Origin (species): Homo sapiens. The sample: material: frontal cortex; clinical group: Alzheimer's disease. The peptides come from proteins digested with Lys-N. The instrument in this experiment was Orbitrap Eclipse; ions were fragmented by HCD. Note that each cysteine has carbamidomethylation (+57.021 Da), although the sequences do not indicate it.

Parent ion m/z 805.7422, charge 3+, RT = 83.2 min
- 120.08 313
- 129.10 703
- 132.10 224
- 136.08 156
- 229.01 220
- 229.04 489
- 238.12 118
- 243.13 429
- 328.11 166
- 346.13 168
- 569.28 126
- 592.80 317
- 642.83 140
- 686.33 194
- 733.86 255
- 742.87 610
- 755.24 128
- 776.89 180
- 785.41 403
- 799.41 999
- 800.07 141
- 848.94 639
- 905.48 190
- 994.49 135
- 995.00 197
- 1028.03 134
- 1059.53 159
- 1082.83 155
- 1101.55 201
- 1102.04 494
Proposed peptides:
* KWRVENQENVSNLVIEDTEL	90%
Modifications: none
Elemental formula: C104H167N29O37
Mass error: -1.2 ppm
Backbone bonds with an ion: 6 of 19
Neutral mass: 2414.205 Da
Stretches of unproven order: K1-N9, V10-N12, E16-E19
Labelled peaks:
- 120.08 313 (n/a)
- 129.10 703 (n/a)
- 132.10 224 (y1)
- 136.08 156 (n/a)
- 229.01 220 (n/a)
- 229.04 489 (n/a)
- 238.12 118 (n/a)
- 243.13 429 (y2-H2O)
- 328.11 166 (int EDT-H2O)
- 346.13 168 (int EDT)
- 569.28 126 (n/a)
- 592.80 317 (b9++)
- 642.83 140 (n/a)
- 686.33 194 (n/a)
- 733.86 255 (b12-H2O++)
- 742.87 610 (b12++)
- 755.24 128 (n/a)
- 776.89 180 (n/a)
- 785.41 403 (n/a)
- 799.41 999 (b13++)
- 800.07 141 (parent-NH3+++)
- 848.94 639 (b14++)
- 905.48 190 (b15++)
- 994.49 135 (n/a)
- 995.00 197 (n/a)
- 1028.03 134 (n/a)
- 1059.53 159 (n/a)
- 1082.83 155 (n/a)
- 1101.55 201 (n/a)
- 1102.04 494 (n/a)